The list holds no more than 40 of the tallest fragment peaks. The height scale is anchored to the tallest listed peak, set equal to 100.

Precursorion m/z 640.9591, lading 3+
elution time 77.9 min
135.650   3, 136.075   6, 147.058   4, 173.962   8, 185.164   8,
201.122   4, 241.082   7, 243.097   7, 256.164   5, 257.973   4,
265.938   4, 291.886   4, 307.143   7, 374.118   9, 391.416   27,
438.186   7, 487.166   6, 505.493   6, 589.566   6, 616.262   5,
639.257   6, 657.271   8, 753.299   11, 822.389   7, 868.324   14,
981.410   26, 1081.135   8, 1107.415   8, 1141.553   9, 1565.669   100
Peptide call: (ac)-AEEDVAALVIDNGSGMC(cam)K 0.99
PTMs: acetylation on the N-terminus and carbamidomethylation on C17 | Formula: C78H129N21O31S2 | Calculated mass: 1919.8605 Da | Explained intensity: 31% | Bonds covered: 9 of 17 | Residues the ladder does not order: A1-E2, E3-D4, V5-A6, A7-V9, G13-G15, C17-K18
Labelled peaks:
243.097 → b2
256.164 → internal AAL
307.143 → y2
374.118 → internal EED
438.186 → y3
487.166 → b4
639.257 → y6
657.271 → b6
753.299 → y7
868.324 → y8
981.410 → y9

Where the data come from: The sample was prepared from Schistosoma mansoni. Sample conditions: material: esophageal fragment of adult worm; time: adult, 45 days after mouse infection. Enzyme used for proteolysis: trypsin. Run on Q Exactive HF.